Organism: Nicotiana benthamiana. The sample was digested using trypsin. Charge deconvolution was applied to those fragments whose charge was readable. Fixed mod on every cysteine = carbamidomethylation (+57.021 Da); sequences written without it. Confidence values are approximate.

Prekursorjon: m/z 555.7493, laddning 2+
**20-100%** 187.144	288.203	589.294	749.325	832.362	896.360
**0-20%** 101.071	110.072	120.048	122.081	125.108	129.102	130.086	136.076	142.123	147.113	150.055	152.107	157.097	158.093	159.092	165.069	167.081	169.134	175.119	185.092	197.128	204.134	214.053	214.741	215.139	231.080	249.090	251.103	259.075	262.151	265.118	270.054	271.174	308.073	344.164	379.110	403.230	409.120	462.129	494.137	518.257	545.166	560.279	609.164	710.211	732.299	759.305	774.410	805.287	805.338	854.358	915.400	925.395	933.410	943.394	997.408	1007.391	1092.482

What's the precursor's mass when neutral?
By the relation M = (m/z − 1.00728) × 2, M is 1109.484 Da.

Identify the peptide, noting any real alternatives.
LTM(ox)CADDIR (high, 99%)

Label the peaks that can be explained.
288.203 [y2], 749.325 [y6], 896.360 [y7], 832.362 [y7-CH4SO], 589.294 [y5], 187.144 [a2], 997.408 [y8], 175.119 [y1], 518.257 [y4], 215.139 [b2], 249.090 [int. TM(ox)], 933.410 [y8-CH4SO], 403.230 [y3], 308.073 [int. M(ox)C], 462.129 [int. CADD], 197.128 [b2-H2O], 732.299 [y6-NH3], 379.110 [int. M(ox)CA], 271.174 [y2-NH3], 344.164 [b3-H2O], 231.080 [int. TM(ox)-H2O], 494.137 [int. M(ox)CAD], 409.120 [int. TM(ox)C], 805.287 [b7-H2O], 158.093 [y1-NH3]

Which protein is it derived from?
Uncharacterized protein LOC104216841 isoform X1 (LOC104216841, A0A1U7VTN0, Nicotiana sylvestris), residues 226 to 234 (other genes whose proteins hold it: 1).

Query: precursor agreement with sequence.
The deviation from the calculated m/z of 555.7495 is -0.4 ppm.